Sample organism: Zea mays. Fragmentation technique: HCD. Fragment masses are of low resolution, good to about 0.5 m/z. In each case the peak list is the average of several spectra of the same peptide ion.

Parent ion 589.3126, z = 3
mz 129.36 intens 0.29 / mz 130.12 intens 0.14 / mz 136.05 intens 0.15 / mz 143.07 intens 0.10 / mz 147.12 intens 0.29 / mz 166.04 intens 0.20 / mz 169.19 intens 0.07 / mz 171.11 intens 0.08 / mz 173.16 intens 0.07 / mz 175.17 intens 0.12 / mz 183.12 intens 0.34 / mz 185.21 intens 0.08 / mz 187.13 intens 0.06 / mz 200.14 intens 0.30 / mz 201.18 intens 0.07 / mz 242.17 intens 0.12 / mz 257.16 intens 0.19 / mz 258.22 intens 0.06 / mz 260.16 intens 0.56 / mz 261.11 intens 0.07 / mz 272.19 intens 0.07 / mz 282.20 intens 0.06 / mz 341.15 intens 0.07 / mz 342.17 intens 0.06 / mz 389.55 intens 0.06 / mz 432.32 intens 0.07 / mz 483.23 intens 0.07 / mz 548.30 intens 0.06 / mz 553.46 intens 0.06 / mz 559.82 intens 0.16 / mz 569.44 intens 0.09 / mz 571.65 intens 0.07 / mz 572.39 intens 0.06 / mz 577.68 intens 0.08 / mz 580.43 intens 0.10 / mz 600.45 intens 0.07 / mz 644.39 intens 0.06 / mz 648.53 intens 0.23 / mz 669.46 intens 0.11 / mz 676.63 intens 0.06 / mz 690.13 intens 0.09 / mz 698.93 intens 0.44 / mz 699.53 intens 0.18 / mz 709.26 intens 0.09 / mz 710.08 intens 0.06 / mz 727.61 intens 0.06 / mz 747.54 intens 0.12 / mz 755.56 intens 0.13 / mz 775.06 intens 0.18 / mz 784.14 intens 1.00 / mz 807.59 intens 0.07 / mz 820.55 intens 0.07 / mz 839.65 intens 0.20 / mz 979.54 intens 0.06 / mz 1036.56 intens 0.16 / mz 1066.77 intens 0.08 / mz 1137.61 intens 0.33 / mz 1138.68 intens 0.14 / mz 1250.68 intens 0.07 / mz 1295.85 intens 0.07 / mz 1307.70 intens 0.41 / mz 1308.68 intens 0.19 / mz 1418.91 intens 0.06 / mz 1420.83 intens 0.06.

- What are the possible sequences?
  AQGLTGTAYRFPAGDLK
Chance of being right: 99%

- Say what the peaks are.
  y1: 147.12
y2: 260.16
y6: 600.45
y7: 747.54
y10: 1137.61
y10²⁺: 569.44
y12²⁺: 648.53
y13²⁺: 698.93
y14²⁺: 755.56
y15²⁺: 784.14
b2: 200.14
b3: 257.16
y2-H2O: 242.17
y15-H2O²⁺: 775.06
b2-NH3: 183.12
Y immonium: 136.05
y10 iso1: 1138.68

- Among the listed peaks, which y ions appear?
  y1, y2, y6, y7, y10, y12, y13, y14 and y15.

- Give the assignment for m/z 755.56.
  m/z 755.56: y14²⁺, the last 14 residues (LTGTAYRFPAGDLK), charge 2+.

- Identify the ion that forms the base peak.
  m/z 784.14 represents y15²⁺, namely the last 15 residues (GLTGTAYRFPAGDLK), charge 2+.

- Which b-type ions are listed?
  b2 and b3.